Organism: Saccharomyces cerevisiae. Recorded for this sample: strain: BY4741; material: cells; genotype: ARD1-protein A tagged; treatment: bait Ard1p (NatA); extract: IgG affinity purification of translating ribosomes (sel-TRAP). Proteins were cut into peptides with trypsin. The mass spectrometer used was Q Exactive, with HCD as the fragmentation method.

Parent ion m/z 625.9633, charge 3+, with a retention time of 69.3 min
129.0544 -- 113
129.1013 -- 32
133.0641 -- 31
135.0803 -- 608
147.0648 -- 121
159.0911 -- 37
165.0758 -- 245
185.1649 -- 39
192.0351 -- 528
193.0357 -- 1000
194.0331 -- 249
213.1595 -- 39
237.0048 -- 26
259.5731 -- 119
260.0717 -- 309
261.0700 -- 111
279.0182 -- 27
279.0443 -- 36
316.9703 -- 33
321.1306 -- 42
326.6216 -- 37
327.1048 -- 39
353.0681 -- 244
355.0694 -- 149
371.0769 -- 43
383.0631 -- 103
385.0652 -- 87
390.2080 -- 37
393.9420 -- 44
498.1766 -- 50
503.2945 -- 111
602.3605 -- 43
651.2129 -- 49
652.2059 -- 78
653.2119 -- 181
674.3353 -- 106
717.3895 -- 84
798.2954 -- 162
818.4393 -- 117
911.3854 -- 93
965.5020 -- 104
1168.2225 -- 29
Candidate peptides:
* HNMDWNLFTDVLSQR [fairly confident]
Modified residues: none | Theoretical neutral mass: 1874.8734 Da | Precursor mass error: -2.8 ppm | Cleavages seen: 8 of 14 | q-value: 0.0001 | Protein: GLC7-interacting protein 3 (GIP3, Q03016) | Protein positions: 605-619 | Organism: Saccharomyces cerevisiae
Annotation: 159.0911 is imm. W | 390.2080 is y3 | 498.1766 is b4 | 503.2945 is y4 | 602.3605 is y5 | 717.3895 is y6 | 798.2954 is b6 | 818.4393 is y7 | 911.3854 is b7 | 965.5020 is y8